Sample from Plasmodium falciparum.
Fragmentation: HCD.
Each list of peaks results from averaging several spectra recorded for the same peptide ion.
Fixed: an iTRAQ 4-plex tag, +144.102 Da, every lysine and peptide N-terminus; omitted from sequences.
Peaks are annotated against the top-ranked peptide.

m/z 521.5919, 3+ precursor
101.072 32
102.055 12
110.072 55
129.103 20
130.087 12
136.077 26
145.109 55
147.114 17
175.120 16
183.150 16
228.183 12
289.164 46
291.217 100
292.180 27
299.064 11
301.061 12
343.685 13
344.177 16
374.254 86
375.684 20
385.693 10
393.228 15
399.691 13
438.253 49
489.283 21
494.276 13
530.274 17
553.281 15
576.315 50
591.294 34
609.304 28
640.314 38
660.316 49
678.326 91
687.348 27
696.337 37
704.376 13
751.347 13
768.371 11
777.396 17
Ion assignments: 291.217 y1+; 678.326 b5-H2O+; 374.254 y2-CH4SO+; 145.109 cleaved tag; 576.315 y4-CH4SO+; 438.253 y2+; 640.314 y4+; 696.337 b5+; 591.294 b4-H2O+; 101.072 imm Q; 609.304 b4+; 292.180 b1+; 489.283 y3-CH4SO+; 375.684 y5-H2O++; 777.396 b6-H2O+; 553.281 y3+; 393.228 b2+; 704.376 y5-CH4SO+; 751.347 y5-NH3+; 494.276 a3+; 102.055 imm E; 768.371 y5+
Call: FTESSVQSDM(+15.99)K (confidence 99%)
Mods: oxidation on M10; Chemical formula: C60[13C]6H107N15[15N]2O24S; Calculated mass: 1561.7538 Da; Matched intensity: 67%; Backbone bonds with an ion: 9 of 10; Residues the ladder does not order: E3-S4